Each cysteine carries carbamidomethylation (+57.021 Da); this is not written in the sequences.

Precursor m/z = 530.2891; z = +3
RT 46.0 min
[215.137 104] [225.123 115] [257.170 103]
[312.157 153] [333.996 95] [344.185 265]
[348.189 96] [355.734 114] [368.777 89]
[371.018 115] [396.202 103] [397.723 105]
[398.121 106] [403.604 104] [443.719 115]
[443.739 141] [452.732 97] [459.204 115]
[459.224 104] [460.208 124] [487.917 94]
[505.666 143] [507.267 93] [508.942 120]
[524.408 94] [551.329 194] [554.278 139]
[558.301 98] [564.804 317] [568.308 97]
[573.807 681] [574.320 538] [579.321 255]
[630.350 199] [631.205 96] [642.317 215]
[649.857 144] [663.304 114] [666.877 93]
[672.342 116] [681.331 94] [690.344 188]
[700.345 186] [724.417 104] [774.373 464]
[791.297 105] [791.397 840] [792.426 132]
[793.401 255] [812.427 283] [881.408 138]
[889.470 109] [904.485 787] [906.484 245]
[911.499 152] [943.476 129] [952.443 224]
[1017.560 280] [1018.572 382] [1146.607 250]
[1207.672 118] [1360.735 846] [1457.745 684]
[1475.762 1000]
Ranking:
#1 IDTIEIITDRQSGK (confidence 0.99)
Modifications: none
Elemental formula: C67H117N19O25
Calculated monoisotopic mass: 1587.8468 Da
Error: -0.8 ppm
What each peak is:
215.137,TI internal
312.157,b3-H2O
396.202,y7²⁺
443.739,y8-H2O²⁺
459.204,DTIE internal
554.278,b5-H2O
558.301,y5-NH3
564.804,y10-H2O²⁺
573.807,y10²⁺
630.350,y11²⁺
672.342,y6-H2O
690.344,y6
774.373,y7-NH3
791.397,y7
904.485,y8
1017.560,y9
1146.607,y10
1360.735,y12
1457.745,y13-H2O
1475.762,y13

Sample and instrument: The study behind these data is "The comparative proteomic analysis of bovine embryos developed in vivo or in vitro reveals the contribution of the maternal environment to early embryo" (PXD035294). Sampled organism(s): Bos taurus. Conditions of this sample: material: pool of 4 embryos; time: blastocyst. Proteolysis was carried out with trypsin. The mass spectrometer was timsTOF.